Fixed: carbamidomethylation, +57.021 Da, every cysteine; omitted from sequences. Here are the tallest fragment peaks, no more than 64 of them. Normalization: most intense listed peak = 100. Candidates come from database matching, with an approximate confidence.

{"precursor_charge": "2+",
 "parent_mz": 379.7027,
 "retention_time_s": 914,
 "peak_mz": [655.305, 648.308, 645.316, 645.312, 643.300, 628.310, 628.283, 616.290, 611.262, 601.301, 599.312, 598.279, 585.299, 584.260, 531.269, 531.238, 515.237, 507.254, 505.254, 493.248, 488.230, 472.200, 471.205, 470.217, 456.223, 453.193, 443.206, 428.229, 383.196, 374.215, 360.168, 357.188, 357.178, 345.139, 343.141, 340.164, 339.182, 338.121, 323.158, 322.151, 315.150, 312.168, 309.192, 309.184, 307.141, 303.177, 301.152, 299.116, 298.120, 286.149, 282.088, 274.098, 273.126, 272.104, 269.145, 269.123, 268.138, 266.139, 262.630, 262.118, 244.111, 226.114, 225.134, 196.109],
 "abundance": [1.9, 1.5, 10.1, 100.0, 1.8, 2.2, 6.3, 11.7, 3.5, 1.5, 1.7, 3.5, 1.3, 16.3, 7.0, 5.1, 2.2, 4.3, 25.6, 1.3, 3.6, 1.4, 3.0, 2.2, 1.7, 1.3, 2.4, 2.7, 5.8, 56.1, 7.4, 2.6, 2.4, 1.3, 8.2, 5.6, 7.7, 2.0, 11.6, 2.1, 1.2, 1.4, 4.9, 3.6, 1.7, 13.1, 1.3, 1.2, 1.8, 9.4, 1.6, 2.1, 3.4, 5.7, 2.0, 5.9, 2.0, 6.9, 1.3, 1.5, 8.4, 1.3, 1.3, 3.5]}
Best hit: LGT[Dehydrated]MAQR
Certainty: 90%
Other candidates: none
Modified residues: dehydration on T3 | Precursor error: +0.5 ppm | Cleavages seen: 4 of 6 | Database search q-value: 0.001 | Protein: Glycine--tRNA ligase beta subunit (glyS, A0A0H3C804) | Residues: 347-353 | Organism: Caulobacter vibrioides | Neutral mass: 757.391 Da
Peak assignments: y2 = 303.18; y3 = 374.22; y4 = 505.25; y6 = 645.31; y6^2 = 323.16; b5 = 456.22; y2-NH3 = 286.15; y3-NH3 = 357.19; y4-NH3 = 488.23; y6-NH3 = 628.28; a5 = 428.23; internal-GT[Dehydrated]M = 272.10; internal-GT[Dehydrated]MA = 343.14

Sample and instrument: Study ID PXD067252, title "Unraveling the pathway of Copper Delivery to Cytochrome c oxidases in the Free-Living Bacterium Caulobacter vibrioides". This sample is of Caulobacter vibrioides NA1000 origin. The protease used was trypsin. Analysis was carried out on timsTOF Pro.